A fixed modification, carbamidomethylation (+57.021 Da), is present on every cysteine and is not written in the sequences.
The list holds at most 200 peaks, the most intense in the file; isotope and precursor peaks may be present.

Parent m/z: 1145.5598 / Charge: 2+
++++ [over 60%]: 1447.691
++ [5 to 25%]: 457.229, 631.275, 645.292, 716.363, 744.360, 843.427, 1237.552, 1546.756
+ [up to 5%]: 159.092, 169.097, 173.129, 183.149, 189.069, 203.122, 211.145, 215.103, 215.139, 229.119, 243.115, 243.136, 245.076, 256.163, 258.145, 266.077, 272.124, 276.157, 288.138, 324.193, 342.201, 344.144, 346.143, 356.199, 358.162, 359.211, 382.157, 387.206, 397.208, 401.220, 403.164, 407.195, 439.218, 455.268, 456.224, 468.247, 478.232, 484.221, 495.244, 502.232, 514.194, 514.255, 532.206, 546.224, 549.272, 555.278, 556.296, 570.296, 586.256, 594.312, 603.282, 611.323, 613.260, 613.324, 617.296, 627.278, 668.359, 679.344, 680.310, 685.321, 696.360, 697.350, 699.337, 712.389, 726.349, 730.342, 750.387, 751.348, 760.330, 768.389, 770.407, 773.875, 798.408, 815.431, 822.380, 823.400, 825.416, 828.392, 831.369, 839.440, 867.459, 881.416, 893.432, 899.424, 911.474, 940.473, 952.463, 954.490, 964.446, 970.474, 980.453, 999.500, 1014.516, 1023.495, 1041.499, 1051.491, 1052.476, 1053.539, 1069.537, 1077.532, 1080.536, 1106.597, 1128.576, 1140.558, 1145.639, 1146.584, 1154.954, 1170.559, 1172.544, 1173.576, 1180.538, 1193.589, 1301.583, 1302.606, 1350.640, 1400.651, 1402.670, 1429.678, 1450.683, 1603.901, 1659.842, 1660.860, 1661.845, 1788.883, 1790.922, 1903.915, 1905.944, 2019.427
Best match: VGMVDEIVPLGEASAAAMAAMEK
Match confidence: firm
Molecular formula: C97H164N24O33S3 | Monoisotopic mass: 2289.1055 Da | Error: -0.2 ppm | Source protein: Uncharacterized protein (NEMVEDRAFT_v1g114899, A7SE54) | Protein positions: 169-191 | Measured neutral mass: 2289.105 Da
Fragment ions:
m/z 1447.69: y15
m/z 1546.76: y16
m/z 744.36: b7
m/z 1237.55: y13
m/z 631.28: b6
m/z 843.43: b8
m/z 716.36: a7
m/z 457.23: internal VDEI
m/z 288.14: b3
m/z 358.16: internal DEI
m/z 502.23: b5
m/z 1429.68: y15-H2O
m/z 403.16: internal GMVD
m/z 726.35: b7-H2O
m/z 751.35: y7
m/z 980.45: y10
m/z 484.22: b5-H2O
m/z 680.31: y6
m/z 387.21: b4
m/z 822.38: y8
m/z 1051.49: y11
m/z 359.21: a4
m/z 549.27: y5
m/z 1180.54: y12
m/z 1903.92: y19
m/z 1659.84: y17
m/z 1350.64: y14
m/z 478.23: y4
m/z 613.26: b6-H2O
m/z 815.43: a8
m/z 344.14: internal VDE
m/z 245.08: internal DE
m/z 1788.88: y18
m/z 468.25: internal PLGEA
m/z 825.42: b8-H2O
m/z 555.28: internal PLGEAS
m/z 603.28: a6
m/z 189.07: internal GM
m/z 407.20: y3
m/z 397.21: internal PLGE
m/z 342.20: internal EIV
m/z 215.10: internal VD
m/z 211.15: internal PL
m/z 952.46: y19^2+
m/z 346.14: internal MVD
m/z 183.15: internal PL-CO
m/z 215.14: internal EI-CO
m/z 324.19: internal EIV-H2O
m/z 243.14: internal EI
m/z 258.15: y2-H2O
m/z 940.47: b9
m/z 276.16: y2

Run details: The sample comes from Nematostella vectensis. Proteins were digested with trypsin. Measured on Q Exactive. Peaks come from MaxQuant's processed lists, in which most multiply charged fragments are given as 1+.